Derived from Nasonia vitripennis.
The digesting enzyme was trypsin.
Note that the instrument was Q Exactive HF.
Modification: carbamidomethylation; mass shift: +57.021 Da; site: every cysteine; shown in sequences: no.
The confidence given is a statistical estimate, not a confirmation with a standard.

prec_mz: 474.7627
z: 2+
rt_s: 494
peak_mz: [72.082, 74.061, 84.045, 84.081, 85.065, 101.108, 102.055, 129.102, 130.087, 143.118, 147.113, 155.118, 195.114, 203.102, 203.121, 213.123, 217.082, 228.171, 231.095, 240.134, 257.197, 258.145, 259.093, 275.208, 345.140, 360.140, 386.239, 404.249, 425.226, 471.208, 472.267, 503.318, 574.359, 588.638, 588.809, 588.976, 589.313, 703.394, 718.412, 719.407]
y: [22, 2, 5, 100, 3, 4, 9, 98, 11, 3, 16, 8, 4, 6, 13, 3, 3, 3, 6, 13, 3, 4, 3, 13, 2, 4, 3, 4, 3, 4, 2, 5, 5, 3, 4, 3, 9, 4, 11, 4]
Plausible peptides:
1. VMSQEVKK (0.95)
Precursor mass error: -0.2 ppm
Bonds covered: 5 of 7
Observed mass: 947.511 Da
Matched peaks:
mz,ion
147.113,y1
275.208,y2
503.318,y4
718.412,y6
425.226,y7^2
129.102,y1-18
130.087,y1-17
257.197,y2-18
203.121,a2
345.140,int(SQE)
72.082,Imm-V
84.045,Imm-E-18
84.081,Imm-K-17
101.108,Imm-K
102.055,Imm-E